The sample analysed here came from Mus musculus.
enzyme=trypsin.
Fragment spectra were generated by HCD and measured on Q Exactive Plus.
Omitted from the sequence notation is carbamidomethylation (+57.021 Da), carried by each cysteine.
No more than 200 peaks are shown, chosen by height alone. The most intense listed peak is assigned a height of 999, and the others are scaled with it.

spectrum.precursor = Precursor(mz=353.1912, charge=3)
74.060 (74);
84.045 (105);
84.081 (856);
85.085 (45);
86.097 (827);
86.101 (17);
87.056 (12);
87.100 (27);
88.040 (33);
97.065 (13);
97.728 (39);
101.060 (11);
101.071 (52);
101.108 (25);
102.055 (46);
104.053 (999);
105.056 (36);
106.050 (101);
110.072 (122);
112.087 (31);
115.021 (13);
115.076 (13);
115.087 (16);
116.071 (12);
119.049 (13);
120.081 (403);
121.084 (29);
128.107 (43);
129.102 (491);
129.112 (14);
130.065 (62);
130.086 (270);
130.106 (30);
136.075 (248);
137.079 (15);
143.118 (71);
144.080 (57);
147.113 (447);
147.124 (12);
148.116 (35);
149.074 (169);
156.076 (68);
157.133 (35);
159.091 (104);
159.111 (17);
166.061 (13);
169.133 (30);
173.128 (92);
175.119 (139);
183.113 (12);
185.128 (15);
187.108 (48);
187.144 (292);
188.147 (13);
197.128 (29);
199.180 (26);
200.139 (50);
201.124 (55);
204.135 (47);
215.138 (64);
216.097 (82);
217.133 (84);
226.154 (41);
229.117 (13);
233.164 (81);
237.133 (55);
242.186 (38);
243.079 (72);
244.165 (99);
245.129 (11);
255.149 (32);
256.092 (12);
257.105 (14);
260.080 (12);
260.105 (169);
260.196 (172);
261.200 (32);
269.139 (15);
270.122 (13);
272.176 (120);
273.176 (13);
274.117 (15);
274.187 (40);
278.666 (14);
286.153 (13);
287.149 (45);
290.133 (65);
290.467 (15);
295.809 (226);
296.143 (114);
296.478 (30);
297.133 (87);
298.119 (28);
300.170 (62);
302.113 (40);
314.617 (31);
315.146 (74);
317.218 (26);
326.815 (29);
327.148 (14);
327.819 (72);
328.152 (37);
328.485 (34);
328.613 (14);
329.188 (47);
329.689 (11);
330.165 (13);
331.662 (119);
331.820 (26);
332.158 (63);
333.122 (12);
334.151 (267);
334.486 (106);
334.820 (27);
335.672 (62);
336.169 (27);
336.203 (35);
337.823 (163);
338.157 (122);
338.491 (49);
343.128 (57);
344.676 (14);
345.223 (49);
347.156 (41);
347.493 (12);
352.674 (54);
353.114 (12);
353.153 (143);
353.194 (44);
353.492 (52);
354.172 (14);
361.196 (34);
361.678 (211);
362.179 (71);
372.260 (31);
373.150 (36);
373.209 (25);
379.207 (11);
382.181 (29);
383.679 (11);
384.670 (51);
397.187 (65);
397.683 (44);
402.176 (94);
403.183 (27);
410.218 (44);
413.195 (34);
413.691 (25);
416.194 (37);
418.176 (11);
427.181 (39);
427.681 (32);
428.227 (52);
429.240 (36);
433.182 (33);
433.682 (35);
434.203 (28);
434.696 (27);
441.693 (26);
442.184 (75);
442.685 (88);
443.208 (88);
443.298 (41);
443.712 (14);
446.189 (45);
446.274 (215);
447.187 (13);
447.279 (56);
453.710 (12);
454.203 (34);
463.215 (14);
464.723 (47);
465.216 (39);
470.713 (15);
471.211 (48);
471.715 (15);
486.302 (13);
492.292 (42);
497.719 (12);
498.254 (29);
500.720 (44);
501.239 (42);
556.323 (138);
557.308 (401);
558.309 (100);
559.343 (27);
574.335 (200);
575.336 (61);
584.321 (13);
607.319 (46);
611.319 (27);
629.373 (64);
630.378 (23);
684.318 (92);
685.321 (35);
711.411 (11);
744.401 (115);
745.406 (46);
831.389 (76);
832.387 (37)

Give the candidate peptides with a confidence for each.
EALSRQEPK, confident, 99%

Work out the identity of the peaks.
147.113 -> y1 | 74.060 -> y1++ | 244.165 -> y2 | 373.209 -> y3 | 187.108 -> y3++ | 329.188 -> y5++ | 744.401 -> y6 | 429.240 -> y7++ | 557.308 -> b5 | 129.102 -> y1-H2O | 130.086 -> y1-NH3 | 226.154 -> y2-H2O | 102.055 -> a1 | 353.194 -> p+++ | 501.239 -> internal-SRQE | 84.045 -> Imm-E-H2O | 84.081 -> Imm-K-NH3 | 86.097 -> Imm-L/I | 101.071 -> Imm-Q | 101.108 -> Imm-K | 112.087 -> Imm-R-NH3 | 129.112 -> Imm-R | 85.085 -> Imm-K-NH3 iso1 | 87.100 -> Imm-L/I iso1 | 148.116 -> y1 iso1 | 329.689 -> y5++ iso1 | 558.309 -> b5 iso1 | 745.406 -> y6 iso1

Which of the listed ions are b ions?
b5.